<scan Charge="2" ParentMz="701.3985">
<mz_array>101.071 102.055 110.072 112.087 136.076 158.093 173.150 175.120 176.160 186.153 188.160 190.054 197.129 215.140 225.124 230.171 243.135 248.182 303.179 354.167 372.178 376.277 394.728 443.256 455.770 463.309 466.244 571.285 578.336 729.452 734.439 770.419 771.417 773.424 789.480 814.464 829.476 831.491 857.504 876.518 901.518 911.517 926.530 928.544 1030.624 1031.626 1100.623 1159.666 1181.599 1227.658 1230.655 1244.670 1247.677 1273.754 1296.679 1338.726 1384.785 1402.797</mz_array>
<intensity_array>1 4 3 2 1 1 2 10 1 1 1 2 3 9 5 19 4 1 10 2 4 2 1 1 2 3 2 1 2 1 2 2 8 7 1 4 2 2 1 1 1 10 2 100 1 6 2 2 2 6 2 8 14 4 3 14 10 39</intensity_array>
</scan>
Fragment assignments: y1 +R at 175.120; y2 +Q at 303.179; y4 +K(+229.16)E at 789.480; y6 +LQ at 1030.624; y7 +E at 1159.666; b2 +EL at 243.135; b3 +E at 372.178; y1-NH3 at 158.093; b2-H2O at 225.124; b3-H2O at 354.167; a1 at 102.055; a2 at 215.140; immonium Q at 101.071; immonium R-NH3 at 112.087; intact tag at 230.171
Match: ELELQK(+229.16)EQR
P(correct): 0.70
Next best: something unlisted (0.30)
Precursor neutral mass: 1400.782 Da

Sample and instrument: The origin of the sample is Homo sapiens. Conditions of this sample: strain: iPSC line with NKX2-1 GFP and SFTPC tdTomato reporters; material: iPSC-derived alveolar epithelial type 2 cells; genotype: doxycycline-inducible KRAS G12D in AAVS1; extract: whole proteome; tmt mix: doxycycline vs vehicle. Protease for the digest: trypsin. Analysis was carried out on Q Exactive HF-X. Fragment m/z values are singly charged equivalents where a charge could be assigned, and as recorded otherwise.